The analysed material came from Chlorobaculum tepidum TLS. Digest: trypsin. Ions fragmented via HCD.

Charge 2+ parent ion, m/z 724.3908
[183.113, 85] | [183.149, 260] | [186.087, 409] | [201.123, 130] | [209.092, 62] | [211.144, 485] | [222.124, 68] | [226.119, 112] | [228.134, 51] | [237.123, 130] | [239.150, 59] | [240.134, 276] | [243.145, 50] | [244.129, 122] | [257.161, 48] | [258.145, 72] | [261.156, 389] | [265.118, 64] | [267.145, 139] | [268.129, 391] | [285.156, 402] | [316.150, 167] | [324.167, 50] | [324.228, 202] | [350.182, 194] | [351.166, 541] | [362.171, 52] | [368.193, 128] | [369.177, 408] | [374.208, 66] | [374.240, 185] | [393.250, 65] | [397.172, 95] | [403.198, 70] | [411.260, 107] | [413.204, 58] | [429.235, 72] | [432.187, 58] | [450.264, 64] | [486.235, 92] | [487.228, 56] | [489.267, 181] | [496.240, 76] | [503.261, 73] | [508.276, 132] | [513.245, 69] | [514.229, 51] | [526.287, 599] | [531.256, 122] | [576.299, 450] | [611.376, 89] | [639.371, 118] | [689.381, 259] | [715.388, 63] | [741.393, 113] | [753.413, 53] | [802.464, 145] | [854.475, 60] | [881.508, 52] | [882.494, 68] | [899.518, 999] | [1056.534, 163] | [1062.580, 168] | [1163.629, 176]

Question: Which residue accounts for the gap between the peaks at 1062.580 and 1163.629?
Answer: The gap comes to 101.049. The residue that fits is threonine (T), residue mass 101.048.

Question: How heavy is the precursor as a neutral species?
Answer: 1446.767 Da [(m/z − 1.00728) × 2].

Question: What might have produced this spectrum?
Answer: {"QGVTYPLISDINK": 0.99}

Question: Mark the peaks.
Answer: 183.11 is int VT-H2O | 183.15 is int PL-CO | 186.09 is b2+ | 201.12 is int VT | 211.14 is int PL | 228.13 is int IN | 237.12 is int TY-CO | 240.13 is int GVT-H2O | 243.15 is y2-H2O+ | 244.13 is y2-NH3+ | 257.16 is a3+ | 258.15 is int GVT | 261.16 is y2+ | 265.12 is int TY | 267.15 is b3-H2O+ | 268.13 is b3-NH3+ | 285.16 is b3+ | 316.15 is int ISD | 324.23 is int PLI | 362.17 is int TYP | 368.19 is b4-H2O+ | 369.18 is b4-NH3+ | 374.21 is int YPL | 374.24 is y3+ | 411.26 is int PLIS | 429.24 is int LISD | 450.26 is y8++ | 489.27 is y4+ | 526.29 is int PLISD | 531.26 is b5-H2O+ | 576.30 is y5+ | 639.37 is int PLISDI | 689.38 is y6+ | 715.39 is p-H2O++ | 741.39 is b7-H2O+ | 802.46 is y7+ | 854.48 is b8-H2O+ | 881.51 is y8-H2O+ | 882.49 is y8-NH3+ | 899.52 is y8+ | 1056.53 is b10-H2O+ | 1062.58 is y9+ | 1163.63 is y10+

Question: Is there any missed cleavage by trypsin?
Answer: There are none.

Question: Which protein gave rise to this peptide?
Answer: Thioredoxin peroxidase (CT1492, Q8KCD0), residues 96 to 108.

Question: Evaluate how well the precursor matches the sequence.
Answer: The calculated value is m/z 724.3932, and the resulting error is -3.3 ppm.

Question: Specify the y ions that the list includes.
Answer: y2, y3, y4, y5, y6, y7, y8, y9 and y10.